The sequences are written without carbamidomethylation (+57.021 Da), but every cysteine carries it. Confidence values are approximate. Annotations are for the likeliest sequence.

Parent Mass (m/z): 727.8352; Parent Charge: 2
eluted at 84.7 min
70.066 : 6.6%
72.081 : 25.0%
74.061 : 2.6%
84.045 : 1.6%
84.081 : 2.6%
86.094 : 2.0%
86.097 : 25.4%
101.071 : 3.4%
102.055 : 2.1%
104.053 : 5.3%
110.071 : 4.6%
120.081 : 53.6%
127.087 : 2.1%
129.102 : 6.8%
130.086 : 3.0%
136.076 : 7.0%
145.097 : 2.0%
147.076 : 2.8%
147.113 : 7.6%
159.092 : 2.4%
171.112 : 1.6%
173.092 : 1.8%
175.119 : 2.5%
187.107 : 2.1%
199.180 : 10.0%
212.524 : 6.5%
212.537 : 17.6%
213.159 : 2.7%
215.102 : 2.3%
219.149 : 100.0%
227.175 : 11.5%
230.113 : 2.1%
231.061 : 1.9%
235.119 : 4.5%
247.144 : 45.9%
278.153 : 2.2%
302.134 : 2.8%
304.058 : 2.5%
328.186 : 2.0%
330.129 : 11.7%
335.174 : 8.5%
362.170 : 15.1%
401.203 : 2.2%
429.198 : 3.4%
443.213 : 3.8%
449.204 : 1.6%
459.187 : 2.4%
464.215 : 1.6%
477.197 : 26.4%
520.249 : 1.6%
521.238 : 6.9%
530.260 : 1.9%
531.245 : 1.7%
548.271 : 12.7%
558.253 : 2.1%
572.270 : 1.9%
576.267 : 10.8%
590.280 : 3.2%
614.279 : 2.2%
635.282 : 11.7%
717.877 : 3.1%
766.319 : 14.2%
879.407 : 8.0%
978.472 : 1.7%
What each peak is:
  72.081 immonium V
  84.045 immonium E-H2O
  84.081 immonium K-NH3
  86.097 immonium L/I
  102.055 immonium E
  104.053 immonium M
  120.081 immonium F
  129.102 y1-H2O
  130.086 y1-NH3
  147.113 y1
  187.107 int(VD-CO)
  213.159 int(VL)
  215.102 int(VD)
  219.149 a2
  231.061 int(DD)
  247.144 b2
  278.153 y2
  328.186 int(DVL)
  330.129 int(VDD)
  335.174 y3
  362.170 b3
  429.198 int(VDDV)
  443.213 int(DDVL)
  449.204 a4
  459.187 b4-H2O
  464.215 y4
  477.197 b4
  521.238 y5
  548.271 a5
  558.253 b5-H2O
  576.267 b5
  635.282 y6
  766.319 y7
  879.407 y8
  978.472 y9
What it could be:
  FVDDVLMNGEGMK: 99%
Modifications: none
Elemental formula: C62H99N15O21S2
Precursor mass error: -1.6 ppm
Bonds covered: 11 of 12
Protein: Glucose-methanol-choline oxidoreductase (CNAG_05258, J9VS38)
Location: 473-485
Protein's organism: Cryptococcus neoformans
Stretches of unproven order: F1-V2

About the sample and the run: Sample source (organism): Cryptococcus neoformans VNI. Cells were broken by bead beating in lysis buffer and the cytoplasmic extract was cleaned on a concentrator gel. Proteins were reduced, alkylated and digested in-gel with trypsin. Label-free nanoLC-MS/MS was run on an EASY-nLC1000 with a Q Exactive HF. Recorded for this sample: strain: clinical isolate 2807 (VNI); material: cytoplasmic protein extract of yeast cells; medium: minimal medium. Protein digestion was performed with trypsin. The mass spectrometer used for acquisition was Q Exactive HF.